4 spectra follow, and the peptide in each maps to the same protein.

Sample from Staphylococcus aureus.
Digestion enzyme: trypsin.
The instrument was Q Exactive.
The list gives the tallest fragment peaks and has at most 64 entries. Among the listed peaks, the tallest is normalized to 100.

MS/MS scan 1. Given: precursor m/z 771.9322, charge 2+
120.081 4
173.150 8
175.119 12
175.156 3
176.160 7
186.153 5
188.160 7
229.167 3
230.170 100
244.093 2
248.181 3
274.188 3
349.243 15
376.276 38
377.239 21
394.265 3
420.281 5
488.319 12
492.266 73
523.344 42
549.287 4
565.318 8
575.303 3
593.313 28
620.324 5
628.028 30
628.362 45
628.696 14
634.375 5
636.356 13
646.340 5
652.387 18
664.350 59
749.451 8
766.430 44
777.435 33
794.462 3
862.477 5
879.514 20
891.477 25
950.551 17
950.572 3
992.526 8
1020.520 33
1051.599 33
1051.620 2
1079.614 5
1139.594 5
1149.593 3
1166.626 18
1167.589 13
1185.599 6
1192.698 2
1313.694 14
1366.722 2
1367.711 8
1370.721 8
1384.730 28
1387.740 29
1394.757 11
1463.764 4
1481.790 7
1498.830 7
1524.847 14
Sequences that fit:
1. [TMT6plex]-FDTAINEFK[TMT6plex] (prob. 99%)
Peak assignments:
  230.17 whole tag
  492.27 b2
  664.35 b4
  766.43 y4
  523.34 y2
  376.28 y1
  777.44 b5
  1051.60 y7
  1020.52 b7
  593.31 b3
  891.48 b6
  377.24 b1
  879.51 y5
  1166.63 y8
  652.39 y3
  950.55 y6
  349.24 a1
  636.36 a4
  1167.59 b8
  565.32 a3
  992.53 a7
  646.34 b4-H2O
  1139.59 a8
  634.38 y3-H2O
  120.08 immonium F
  575.30 b3-H2O
  244.09 internal NE

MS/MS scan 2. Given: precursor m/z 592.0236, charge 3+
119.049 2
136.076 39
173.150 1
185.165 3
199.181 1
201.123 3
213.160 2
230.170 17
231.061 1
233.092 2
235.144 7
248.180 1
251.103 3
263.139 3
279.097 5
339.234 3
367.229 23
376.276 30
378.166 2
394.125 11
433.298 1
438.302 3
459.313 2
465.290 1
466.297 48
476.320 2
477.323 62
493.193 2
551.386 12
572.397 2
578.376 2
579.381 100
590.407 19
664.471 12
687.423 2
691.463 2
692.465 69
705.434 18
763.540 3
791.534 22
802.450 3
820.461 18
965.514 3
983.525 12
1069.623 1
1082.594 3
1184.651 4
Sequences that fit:
1. [TMT6plex]-HVLIVYDDLTK[TMT6plex] (prob. 99%)
Peak assignments:
  579.38 b3
  692.47 b4
  477.32 y2
  466.30 b2
  136.08 immonium Y
  376.28 y1
  367.23 b1
  791.53 b5
  590.41 y3
  705.43 y4
  820.46 y5
  230.17 whole tag
  983.53 y6
  664.47 a4
  551.39 a3
  394.13 internal YDD
  235.14 internal VY-CO
  279.10 internal YD
  1184.65 b8
  802.45 y5-H2O
  438.30 a2
  763.54 a5
  185.17 internal VL-CO
  965.51 y6-H2O
  263.14 internal VY
  1082.59 y7
  251.10 internal YD-CO
  339.23 a1
  687.42 y4-H2O
  493.19 internal VYDD
  459.31 y2-H2O
  572.40 y3-H2O
  378.17 internal VYD
  213.16 internal VL
  1069.62 b7
  231.06 internal DD

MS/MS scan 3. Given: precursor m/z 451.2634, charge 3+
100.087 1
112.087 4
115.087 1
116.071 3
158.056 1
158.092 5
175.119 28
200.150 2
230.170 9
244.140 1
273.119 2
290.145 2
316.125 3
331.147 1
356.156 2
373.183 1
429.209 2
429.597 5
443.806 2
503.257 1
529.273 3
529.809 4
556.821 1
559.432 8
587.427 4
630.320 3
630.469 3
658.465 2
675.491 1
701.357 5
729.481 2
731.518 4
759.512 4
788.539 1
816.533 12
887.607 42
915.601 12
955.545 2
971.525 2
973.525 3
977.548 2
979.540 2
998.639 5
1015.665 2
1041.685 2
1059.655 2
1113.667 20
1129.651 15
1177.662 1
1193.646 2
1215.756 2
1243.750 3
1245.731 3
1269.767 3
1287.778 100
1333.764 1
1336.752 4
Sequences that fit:
1. [TMT6plex]-K[TMT6plex]ATGVM[Oxidation]DR (prob. 99%)
Peak assignments:
  887.61 a5
  175.12 y1
  1113.67 b7-CH4SO
  915.60 b5
  816.53 b4
  230.17 whole tag
  559.43 a1
  998.64 b6-CH4SO
  701.36 y7-CH4SO
  158.09 y1-NH3
  112.09 immonium R-NH3
  587.43 b1
  731.52 a3
  759.51 b3
  630.47 a2
  529.27 y5-CH4SO
  630.32 y6-CH4SO
  273.12 y2-NH3
  658.47 b2
  290.15 y2
  1177.66 b7
  788.54 a4
  373.18 y3-CH4SO

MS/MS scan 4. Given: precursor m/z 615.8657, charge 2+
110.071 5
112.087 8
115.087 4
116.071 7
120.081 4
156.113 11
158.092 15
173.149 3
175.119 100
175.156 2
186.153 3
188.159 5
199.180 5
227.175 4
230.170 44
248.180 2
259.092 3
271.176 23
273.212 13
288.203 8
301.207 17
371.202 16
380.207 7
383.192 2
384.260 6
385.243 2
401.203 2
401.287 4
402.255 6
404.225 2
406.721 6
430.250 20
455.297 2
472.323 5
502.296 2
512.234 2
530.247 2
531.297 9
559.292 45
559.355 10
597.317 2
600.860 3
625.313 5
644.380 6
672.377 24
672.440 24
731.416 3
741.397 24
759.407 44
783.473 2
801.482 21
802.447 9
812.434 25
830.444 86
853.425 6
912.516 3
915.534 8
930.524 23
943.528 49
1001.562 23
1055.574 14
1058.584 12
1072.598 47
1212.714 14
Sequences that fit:
1. [TMT6plex]-AEEISALLR (prob. 99%)
Peak assignments:
  175.12 y1
  830.44 b6
  943.53 b7
  559.29 b3
  759.41 b5
  230.17 whole tag
  812.43 b6-H2O
  672.44 y6
  672.38 b4
  741.40 b5-H2O
  271.18 y2-NH3
  930.52 y8
  801.48 y7
  430.25 b2
  301.21 b1
  158.09 y1-NH3
  273.21 a1
  559.36 y5
  802.45 a6
  531.30 a3
  112.09 immonium R-NH3
  915.53 a7
  288.20 y2
  402.26 a2
  644.38 a4
  384.26 y3-NH3
  199.18 internal LL-CO
  472.32 y4
  401.29 y3
  227.18 internal LL
  259.09 internal EE
  731.42 a5
  912.52 y8-H2O
  783.47 y7-H2O
  385.24 internal ISAL
  401.20 internal EISA
  455.30 y4-NH3

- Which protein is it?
  ATP synthase subunit alpha (atpA, P63675).

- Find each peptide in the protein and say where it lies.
  AEEISALLR (5-13), KATGVMDR (132-139), HVLIVYDDLTK (255-265), FDTAINEFK (487-495).

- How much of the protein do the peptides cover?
  The peptides include 37 of the 502 residues of the protein (7%).